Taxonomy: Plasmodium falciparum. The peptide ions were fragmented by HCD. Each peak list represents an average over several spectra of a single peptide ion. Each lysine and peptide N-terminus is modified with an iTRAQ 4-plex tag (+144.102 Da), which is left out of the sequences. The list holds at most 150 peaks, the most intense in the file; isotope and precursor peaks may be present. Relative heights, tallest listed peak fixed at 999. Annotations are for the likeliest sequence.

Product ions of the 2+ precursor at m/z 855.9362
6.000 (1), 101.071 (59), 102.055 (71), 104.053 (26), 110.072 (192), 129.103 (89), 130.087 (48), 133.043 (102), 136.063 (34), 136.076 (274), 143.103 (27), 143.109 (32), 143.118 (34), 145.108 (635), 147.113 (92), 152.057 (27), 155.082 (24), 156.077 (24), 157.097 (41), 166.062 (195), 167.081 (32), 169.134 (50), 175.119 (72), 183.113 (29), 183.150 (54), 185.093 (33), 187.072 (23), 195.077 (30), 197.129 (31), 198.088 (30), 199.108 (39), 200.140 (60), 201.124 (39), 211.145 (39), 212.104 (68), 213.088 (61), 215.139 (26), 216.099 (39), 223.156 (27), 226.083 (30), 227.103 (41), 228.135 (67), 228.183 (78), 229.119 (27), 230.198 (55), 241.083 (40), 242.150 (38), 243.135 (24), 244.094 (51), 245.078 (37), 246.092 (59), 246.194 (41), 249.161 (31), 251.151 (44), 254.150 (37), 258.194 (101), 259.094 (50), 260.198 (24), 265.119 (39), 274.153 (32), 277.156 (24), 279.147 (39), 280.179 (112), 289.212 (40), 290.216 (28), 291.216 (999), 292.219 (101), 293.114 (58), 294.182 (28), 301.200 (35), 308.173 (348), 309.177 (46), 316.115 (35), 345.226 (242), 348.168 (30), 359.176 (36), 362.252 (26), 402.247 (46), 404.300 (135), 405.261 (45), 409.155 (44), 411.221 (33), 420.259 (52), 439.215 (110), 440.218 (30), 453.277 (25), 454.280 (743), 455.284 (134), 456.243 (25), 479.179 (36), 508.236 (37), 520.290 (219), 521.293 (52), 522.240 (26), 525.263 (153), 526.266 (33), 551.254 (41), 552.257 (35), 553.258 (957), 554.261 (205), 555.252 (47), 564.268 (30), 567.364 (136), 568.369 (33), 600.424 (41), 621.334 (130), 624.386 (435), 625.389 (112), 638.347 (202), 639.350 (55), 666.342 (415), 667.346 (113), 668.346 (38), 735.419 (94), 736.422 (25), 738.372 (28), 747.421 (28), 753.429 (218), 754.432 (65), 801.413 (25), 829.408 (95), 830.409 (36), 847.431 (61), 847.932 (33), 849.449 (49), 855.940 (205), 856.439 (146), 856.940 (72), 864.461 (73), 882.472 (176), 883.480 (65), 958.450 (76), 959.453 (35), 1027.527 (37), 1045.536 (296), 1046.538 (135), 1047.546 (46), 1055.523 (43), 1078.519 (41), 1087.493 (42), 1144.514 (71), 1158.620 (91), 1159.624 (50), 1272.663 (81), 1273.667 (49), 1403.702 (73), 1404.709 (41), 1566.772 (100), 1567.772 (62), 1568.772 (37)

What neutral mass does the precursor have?
The calculation (m/z − 1.00728) × 2 returns 1709.858 Da.

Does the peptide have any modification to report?
The answer is no.

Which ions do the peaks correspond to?
291.22 y1 +K; 454.28 y2 +Y; 567.36 y3 +L; 624.39 y4 +G; 753.43 y5 +E; 882.47 y6 +E; 1045.54 y7 +Y; 1158.62 y8 +I; 1272.66 y9 +N; 1403.70 y10 +M; 308.17 b1 +Y; 439.22 b2 +M; 553.26 b3 +N; 666.34 b4 +I; 829.41 b5 +Y; 958.45 b6 +E; 1087.49 b7 +E; 1144.51 b8 +G; 735.42 y5-H2O; 864.46 y6-H2O; 1027.53 y7-H2O; 280.18 a1; 411.22 a2; 525.26 a3; 638.35 a4; 801.41 a5; 847.43 precursor-NH3++; 855.94 precursor++; 187.07 EG internal; 200.14 NI-CO internal; 228.14 NI internal; 241.08 EE-H2O internal; 246.09 MN internal; 249.16 IY-CO internal; 259.09 EE internal; 265.12 YE-CO internal; 277.16 IY internal; 293.11 YE internal; 316.12 EEG internal; 359.18 MNI internal; 479.18 YEEG internal; 522.24 MNIY internal; 102.06 immonium E; 104.05 immonium M; 136.08 immonium Y; 145.11 cleaved tag; 292.22 y1 13C; 309.18 b1 13C; 440.22 b2 13C; 455.28 y2 13C; 526.27 a3 13C; 554.26 b3 13C; 568.37 y3 13C; 625.39 y4 13C; 639.35 a4 13C; 667.35 b4 13C; 668.35 b4 13C2; 736.42 y5-H2O 13C; 754.43 y5 13C; 830.41 b5 13C; 847.93 precursor-NH3++ 13C; 856.44 precursor++ 13C; 856.94 precursor++ 13C2; 883.48 y6 13C; 959.45 b6 13C; 1046.54 y7 13C; 1047.55 y7 13C2; 1159.62 y8 13C; 1273.67 y9 13C; 1404.71 y10 13C

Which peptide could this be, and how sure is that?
{"YMNIYEEGLYK": 0.99}

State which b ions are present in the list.
b1, b2, b3, b4, b5, b6, b7 and b8.

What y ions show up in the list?
y1, y2, y3, y4, y5, y6, y7, y8, y9 and y10.

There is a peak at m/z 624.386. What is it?
The signal at m/z 624.386 corresponds to y4, namely the last 4 residues (GLYK), charge 1+.